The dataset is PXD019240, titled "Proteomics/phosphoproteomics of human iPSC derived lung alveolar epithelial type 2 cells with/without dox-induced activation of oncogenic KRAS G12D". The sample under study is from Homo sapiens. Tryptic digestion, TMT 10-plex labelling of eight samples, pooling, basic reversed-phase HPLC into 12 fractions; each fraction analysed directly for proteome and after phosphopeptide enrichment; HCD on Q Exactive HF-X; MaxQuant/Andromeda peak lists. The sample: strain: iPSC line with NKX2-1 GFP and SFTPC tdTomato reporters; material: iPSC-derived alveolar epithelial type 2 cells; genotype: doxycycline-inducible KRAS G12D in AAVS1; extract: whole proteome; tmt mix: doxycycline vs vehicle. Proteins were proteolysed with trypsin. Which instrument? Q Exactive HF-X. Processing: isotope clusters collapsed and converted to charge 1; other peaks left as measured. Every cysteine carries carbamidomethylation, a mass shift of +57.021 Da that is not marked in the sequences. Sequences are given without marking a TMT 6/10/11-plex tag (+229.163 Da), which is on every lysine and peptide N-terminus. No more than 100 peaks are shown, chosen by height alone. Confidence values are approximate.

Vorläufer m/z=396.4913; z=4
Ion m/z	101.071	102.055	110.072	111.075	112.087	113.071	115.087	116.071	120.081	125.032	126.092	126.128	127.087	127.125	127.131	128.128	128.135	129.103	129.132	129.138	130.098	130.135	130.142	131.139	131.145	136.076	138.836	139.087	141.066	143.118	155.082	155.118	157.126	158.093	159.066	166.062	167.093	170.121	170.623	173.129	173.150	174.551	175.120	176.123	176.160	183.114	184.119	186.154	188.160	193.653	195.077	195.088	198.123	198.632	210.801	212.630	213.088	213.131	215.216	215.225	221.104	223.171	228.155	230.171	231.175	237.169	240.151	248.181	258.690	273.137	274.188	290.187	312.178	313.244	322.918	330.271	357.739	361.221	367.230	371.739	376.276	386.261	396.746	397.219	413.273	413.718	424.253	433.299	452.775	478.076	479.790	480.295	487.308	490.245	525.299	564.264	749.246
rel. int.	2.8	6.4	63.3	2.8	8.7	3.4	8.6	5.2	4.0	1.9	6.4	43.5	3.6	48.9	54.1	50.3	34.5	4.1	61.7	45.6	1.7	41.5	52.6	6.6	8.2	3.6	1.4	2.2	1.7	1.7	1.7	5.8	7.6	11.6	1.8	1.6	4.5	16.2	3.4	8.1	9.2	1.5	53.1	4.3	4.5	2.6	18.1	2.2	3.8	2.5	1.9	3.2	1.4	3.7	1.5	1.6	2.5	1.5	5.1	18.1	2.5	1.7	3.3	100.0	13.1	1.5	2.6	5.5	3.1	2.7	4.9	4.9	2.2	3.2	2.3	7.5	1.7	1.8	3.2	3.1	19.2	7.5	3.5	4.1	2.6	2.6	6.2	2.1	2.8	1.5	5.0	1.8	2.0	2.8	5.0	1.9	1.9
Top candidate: HGTVIKGQER (90%)
Calculated mass: 1581.9357 Da; Share of listed intensity explained: 73%; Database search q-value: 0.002; Organism: Homo sapiens; Precursor neutral mass: 1581.936 Da; Stretches of unproven order: V4-E9
Peak assignments: 101.071 [Q immonium]; 102.055 [E immonium]; 110.072 [H immonium]; 111.075 [H immonium M+1]; 112.087 [R-NH3 immonium]; 126.128 [tag reporter]; 127.125 [tag reporter]; 127.131 [tag reporter]; 128.128 [tag reporter]; 128.135 [tag reporter]; 129.132 [tag reporter]; 129.138 [tag reporter]; 130.135 [tag reporter]; 130.142 [tag reporter]; 131.139 [tag reporter]; 131.145 [tag reporter]; 158.093 [y1-NH3]; 175.120 [y1]; 176.123 [y1 M+1]; 184.119 [b1++]; 212.630 [b2++]; 230.171 [cleaved tag]; 231.175 [cleaved tag M+1]; 367.230 [b1]; 424.253 [b2]; 525.299 [b3]